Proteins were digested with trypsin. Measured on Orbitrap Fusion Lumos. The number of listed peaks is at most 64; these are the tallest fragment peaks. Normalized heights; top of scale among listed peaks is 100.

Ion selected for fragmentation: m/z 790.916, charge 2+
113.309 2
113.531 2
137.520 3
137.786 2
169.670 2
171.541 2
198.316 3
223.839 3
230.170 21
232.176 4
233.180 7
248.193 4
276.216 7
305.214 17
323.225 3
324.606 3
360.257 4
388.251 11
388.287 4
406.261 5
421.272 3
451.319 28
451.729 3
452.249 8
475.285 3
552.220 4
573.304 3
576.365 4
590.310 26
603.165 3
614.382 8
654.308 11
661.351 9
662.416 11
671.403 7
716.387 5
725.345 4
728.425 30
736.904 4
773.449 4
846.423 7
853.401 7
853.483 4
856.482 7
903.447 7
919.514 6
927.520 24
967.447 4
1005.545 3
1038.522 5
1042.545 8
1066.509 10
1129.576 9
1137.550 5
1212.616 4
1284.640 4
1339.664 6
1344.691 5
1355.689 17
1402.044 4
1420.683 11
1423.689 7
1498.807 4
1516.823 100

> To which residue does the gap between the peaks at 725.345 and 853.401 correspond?
Delta = 128.056; match: glutamine (Q) (residue mass 128.059).

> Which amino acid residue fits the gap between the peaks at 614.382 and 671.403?
The peaks are 57.021 apart, matching glycine (G) with residue mass 57.021.

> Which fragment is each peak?
305.214 cleaved tag, 451.319 y1+, 452.249 b1+, 475.285 b2-CH4SO+, 590.310 b3-CH4SO+, 614.382 y2+, 654.308 b3+, 661.351 b4-CH4SO+, 671.403 y3+, 725.345 b4+, 728.425 y4+, 846.423 b6-CH4SO+, 853.401 b5+, 856.482 y5+, 903.447 b7-CH4SO+, 927.520 y6+, 967.447 b7+, 1042.545 y7+, 1066.509 b8-CH4SO+, 1129.576 y8+

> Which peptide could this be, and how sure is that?
[TMTpro]-M[Oxidation]SDAQGGYK[TMTpro]
P(correct): 0.99

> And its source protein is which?
Protein KIBRA (Wwc1, Q5SXA9), residues 202 to 210.

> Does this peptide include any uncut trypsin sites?
Missed cleavages: none.